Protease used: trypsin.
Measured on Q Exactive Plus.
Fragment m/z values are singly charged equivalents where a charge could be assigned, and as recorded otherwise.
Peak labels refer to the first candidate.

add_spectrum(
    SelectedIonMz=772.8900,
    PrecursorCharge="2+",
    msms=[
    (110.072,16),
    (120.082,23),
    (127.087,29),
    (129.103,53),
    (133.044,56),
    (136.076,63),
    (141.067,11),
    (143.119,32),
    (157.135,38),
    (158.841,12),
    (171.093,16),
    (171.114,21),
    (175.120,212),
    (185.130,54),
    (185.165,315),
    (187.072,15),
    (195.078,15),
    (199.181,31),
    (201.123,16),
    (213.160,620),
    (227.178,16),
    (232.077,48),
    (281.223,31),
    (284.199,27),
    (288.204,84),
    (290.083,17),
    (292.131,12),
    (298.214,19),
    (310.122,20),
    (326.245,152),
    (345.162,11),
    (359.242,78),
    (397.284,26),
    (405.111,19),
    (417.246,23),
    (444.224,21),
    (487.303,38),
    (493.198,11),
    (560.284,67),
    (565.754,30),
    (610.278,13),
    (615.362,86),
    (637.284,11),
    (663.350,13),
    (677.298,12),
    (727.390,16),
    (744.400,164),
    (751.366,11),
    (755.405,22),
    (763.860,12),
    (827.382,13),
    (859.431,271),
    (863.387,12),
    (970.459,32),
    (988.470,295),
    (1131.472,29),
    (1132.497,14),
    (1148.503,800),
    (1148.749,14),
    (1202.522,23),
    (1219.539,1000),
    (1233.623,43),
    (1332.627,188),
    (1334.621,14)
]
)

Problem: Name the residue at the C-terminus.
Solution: The residue is arginine (R).

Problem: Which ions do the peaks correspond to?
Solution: 175.120 y1, 288.204 y2, 359.242 y3, 487.303 y4, 615.362 y5, 744.400 y6, 859.431 y7, 988.470 y8, 1148.503 y9, 1219.539 y10, 610.278 y10(2+), 1332.627 y11, 213.160 b2, 326.245 b3, 397.284 b4, 970.459 y8-H2O, 1131.472 y9-NH3, 565.754 y9-H2O(2+), 1202.522 y10-NH3, 185.165 a2, 157.135 internal-IA-CO, 185.130 internal-IA, 199.181 internal-LI-CO, 227.178 internal-LI, 232.077 internal-AC[+57.0215], 290.083 internal-C[+57.0215]E, 298.214 internal-LIA, 345.162 internal-IAC[+57.0215], 405.111 internal-C[+57.0215]ED, 133.044 imm. C(cam)

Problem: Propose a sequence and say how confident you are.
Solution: VLIAC[+57.0215]EDEQQAIR
Confidence: 0.99

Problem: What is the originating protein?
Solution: DNA polymerase III subunit chi (DN595_05225, A0AB37VMV4), residues 39 to 51; the same sequence is also encoded elsewhere (other genes: 3).

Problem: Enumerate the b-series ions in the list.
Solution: b2, b3 and b4.

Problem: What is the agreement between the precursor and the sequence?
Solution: With a calculated m/z of 772.8905, the error comes to -0.6 ppm.

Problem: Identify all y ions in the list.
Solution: y1, y2, y3, y4, y5, y6, y7, y8, y9, y10 and y11.